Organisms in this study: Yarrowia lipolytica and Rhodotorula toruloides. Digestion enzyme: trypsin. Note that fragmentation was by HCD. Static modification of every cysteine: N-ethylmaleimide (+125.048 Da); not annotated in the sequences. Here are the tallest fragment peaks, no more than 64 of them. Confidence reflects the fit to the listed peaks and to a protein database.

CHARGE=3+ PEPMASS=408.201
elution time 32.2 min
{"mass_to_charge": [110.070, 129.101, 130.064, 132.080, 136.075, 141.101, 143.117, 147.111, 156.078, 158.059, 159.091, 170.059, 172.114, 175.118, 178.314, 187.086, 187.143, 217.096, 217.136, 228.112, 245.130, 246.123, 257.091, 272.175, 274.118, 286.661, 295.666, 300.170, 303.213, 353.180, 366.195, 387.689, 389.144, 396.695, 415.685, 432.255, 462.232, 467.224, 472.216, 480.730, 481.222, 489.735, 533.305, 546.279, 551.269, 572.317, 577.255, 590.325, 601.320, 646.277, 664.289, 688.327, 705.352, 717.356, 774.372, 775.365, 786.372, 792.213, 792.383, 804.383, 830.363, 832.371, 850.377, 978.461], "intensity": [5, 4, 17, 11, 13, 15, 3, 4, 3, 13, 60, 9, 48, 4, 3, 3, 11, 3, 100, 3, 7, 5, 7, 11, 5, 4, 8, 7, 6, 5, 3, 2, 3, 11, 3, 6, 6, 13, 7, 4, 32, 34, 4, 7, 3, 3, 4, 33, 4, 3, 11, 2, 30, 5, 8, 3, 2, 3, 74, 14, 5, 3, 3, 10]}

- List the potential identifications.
  - MIWSDGTERK (almost certain)

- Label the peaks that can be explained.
  147.111 y1
303.213 y2
432.255 y3
533.305 y4
590.325 y5
295.666 y5 2+
705.352 y6
353.180 y6 2+
792.383 y7
396.695 y7 2+
978.461 y8
489.735 y8 2+
546.279 y9 2+
245.130 b2
129.101 y1-H2O
572.317 y5-H2O
286.661 y5-H2O 2+
688.327 y6-NH3
774.372 y7-H2O
387.689 y7-H2O 2+
480.730 y8-H2O 2+
481.222 y8-NH3 2+
217.136 a2
246.123 int. WS-CO
272.175 int. IW-CO
274.118 int. WS
300.170 int. IW
389.144 int. WSD
159.091 immonium W

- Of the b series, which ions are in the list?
  b2.

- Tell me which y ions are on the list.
  y1, y2, y3, y4, y5, y6, y7, y8 and y9.

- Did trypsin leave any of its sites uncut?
  The count is 1, after R9.

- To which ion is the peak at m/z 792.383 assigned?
  The m/z 792.383 peak is y7, meaning the last 7 residues (SDGTERK), charge 1+.